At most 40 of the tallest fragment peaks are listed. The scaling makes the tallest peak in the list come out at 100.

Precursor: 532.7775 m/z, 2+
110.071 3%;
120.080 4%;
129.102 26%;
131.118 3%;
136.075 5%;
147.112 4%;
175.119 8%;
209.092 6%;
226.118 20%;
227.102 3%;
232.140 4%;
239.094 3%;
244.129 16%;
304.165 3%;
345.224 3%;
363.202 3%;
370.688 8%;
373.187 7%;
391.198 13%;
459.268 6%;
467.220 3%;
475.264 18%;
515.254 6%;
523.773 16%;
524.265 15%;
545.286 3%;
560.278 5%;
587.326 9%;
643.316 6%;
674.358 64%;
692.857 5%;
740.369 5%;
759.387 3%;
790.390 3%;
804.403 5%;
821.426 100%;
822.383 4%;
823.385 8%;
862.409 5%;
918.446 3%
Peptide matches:
1) DKFSQNIGR [0.99]
Modifications: none; Formula: C45H73N15O15; Calculated monoisotopic mass: 1063.5411 Da; Error: -0.6 ppm; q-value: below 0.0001; From protein: MRG/MORF4L-binding protein (MRGBP, Q9NV56); Location: 62-70; Organism: Homo sapiens
Peaks accounted for:
175.12 y1
232.14 y2
345.22 y3
459.27 y4
587.33 y5
674.36 y6
821.43 y7
475.26 y8²⁺
244.13 b2
391.20 b3
804.40 y7-NH3
226.12 b2-H2O
227.10 b2-NH3
373.19 b3-H2O
363.20 a3
523.77 precursor-H2O²⁺
524.27 precursor-NH3²⁺
120.08 imm(F)

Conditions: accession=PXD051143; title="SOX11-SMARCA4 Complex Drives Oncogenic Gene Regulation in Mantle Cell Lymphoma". organism=Homo sapiens. Sample details: strain: JVM2; material: nuclear protein extract; genotype: BioID2-SOX11 fusion; treatment: doxycycline 0.1 ug/mL and biotin 50 uM; time: 24 h; extract: streptavidin pull-down of biotinylated proteins. Protease used: trypsin. Spectra were acquired by HCD fragmentation; the instrument was Orbitrap Fusion Lumos.